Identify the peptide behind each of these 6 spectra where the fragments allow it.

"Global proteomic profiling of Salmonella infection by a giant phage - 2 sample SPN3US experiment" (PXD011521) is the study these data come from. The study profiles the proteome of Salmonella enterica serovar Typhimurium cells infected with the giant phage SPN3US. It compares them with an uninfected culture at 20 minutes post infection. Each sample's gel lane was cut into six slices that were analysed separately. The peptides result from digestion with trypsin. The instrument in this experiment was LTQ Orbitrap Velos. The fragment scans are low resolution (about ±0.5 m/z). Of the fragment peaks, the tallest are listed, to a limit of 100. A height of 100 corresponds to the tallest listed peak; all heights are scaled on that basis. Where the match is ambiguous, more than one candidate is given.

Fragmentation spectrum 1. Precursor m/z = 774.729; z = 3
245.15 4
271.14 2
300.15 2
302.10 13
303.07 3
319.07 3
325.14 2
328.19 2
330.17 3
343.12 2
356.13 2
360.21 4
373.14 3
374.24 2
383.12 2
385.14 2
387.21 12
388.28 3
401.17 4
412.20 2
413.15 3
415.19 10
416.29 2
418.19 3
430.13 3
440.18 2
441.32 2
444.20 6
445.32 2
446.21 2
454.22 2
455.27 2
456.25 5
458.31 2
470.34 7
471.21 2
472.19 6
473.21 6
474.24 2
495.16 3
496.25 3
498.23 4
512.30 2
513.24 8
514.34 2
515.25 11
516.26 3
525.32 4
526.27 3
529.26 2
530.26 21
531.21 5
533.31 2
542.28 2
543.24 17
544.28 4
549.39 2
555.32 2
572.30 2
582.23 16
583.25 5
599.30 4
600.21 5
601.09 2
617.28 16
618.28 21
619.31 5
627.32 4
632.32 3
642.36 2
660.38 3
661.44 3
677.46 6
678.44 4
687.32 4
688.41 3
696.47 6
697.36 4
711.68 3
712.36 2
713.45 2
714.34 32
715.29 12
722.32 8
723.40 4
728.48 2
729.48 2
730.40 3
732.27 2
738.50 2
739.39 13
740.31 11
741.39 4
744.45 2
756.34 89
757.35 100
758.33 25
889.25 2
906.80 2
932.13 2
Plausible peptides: unidentified
Measured neutral mass: 2321.165 Da

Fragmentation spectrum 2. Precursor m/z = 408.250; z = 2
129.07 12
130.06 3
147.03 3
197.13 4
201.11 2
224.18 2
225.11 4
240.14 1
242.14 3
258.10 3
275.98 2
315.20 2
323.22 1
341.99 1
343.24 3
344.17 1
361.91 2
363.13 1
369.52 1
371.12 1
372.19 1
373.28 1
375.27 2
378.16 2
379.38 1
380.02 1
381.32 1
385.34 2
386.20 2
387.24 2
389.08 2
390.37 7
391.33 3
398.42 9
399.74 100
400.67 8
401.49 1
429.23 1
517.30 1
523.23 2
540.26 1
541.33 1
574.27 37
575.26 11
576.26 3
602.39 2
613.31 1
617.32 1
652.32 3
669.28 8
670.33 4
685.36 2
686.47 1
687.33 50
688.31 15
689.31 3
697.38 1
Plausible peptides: {"KLGLQEK": 0.85}
Theoretical neutral mass: 814.4913 Da
Share of listed intensity explained: 43%
Measured neutral mass: 814.485 Da
Fragment annotation:
129.07  y1-18
147.03  y1
225.11  b2-17
242.14  b2
258.10  y2-18
386.20  y3-18
574.27  y5
575.26  y5 isotope
652.32  b6-17
669.28  b6
687.33  y6
688.31  y6 isotope

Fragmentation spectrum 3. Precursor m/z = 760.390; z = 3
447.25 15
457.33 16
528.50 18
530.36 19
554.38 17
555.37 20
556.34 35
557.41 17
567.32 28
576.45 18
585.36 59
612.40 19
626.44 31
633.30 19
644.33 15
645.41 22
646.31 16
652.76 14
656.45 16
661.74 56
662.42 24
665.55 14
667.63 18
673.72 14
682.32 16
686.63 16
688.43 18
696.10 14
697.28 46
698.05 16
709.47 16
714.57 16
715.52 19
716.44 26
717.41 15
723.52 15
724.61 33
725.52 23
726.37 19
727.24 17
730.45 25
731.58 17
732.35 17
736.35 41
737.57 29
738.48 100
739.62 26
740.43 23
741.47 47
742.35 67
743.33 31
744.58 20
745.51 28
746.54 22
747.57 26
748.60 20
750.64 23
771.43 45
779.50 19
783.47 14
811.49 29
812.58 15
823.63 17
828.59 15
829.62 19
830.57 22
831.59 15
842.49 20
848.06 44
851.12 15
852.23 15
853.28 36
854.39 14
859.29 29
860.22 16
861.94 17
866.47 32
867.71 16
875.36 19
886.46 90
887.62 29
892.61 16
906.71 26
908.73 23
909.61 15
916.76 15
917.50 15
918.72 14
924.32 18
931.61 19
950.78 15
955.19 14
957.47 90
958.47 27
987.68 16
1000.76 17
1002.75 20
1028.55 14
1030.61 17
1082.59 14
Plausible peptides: no peptide assigned
Measured neutral mass: 2278.148 Da

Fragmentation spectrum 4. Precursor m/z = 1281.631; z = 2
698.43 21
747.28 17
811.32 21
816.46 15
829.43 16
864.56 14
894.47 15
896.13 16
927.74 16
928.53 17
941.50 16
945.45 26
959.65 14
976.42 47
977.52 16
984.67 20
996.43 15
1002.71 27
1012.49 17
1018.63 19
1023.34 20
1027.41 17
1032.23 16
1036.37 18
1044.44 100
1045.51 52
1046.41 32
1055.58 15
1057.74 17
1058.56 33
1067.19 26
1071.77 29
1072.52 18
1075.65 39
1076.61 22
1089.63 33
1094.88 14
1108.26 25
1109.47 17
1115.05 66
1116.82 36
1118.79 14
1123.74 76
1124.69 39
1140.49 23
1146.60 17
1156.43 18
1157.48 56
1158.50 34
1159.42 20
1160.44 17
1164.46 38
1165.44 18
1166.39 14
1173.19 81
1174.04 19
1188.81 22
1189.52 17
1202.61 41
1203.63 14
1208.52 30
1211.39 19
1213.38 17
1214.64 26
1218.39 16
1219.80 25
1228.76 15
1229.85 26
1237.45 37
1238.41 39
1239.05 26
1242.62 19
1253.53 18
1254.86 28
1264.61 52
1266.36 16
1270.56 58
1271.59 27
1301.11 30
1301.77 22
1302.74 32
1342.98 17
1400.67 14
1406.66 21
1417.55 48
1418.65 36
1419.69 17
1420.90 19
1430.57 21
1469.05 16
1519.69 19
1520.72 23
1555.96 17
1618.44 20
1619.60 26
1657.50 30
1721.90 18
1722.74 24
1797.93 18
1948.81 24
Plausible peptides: none found
Measured neutral mass: 2561.247 Da

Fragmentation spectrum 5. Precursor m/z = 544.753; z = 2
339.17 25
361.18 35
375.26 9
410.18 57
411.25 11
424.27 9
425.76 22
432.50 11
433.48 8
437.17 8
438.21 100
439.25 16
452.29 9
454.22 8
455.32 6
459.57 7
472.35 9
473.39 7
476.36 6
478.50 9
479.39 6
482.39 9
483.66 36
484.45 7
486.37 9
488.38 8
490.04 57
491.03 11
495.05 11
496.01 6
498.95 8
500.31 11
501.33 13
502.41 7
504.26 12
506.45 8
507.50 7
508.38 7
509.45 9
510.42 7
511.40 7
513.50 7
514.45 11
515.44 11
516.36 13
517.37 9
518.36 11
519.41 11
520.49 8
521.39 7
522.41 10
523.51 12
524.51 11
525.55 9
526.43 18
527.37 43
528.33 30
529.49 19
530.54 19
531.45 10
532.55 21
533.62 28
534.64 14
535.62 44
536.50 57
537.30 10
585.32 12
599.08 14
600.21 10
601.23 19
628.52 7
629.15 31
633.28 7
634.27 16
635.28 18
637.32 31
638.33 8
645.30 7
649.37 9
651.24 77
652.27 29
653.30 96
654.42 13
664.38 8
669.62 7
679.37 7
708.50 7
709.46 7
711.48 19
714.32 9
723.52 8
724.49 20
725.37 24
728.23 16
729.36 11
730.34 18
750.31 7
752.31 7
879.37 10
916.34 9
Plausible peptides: none found
Measured neutral mass: 1087.491 Da

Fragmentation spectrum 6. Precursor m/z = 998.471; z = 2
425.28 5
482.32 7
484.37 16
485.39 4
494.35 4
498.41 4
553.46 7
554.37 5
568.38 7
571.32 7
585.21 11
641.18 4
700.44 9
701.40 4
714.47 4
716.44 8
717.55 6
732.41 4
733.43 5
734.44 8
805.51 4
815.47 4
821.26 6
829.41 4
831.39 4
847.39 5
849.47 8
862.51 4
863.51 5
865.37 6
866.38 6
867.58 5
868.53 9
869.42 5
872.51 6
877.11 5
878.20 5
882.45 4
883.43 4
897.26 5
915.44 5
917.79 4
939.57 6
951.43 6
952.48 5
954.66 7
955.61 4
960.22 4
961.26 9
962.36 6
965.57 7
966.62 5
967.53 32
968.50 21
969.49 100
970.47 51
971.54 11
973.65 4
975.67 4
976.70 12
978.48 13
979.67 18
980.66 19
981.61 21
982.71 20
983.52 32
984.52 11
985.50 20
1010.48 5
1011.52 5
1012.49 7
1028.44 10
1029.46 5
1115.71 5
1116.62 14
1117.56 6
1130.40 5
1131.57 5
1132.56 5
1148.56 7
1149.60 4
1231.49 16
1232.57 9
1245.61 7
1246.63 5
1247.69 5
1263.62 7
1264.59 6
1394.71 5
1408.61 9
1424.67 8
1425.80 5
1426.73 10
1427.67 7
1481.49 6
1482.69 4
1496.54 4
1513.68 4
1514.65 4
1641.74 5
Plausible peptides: no reliable match
Measured neutral mass: 1994.927 Da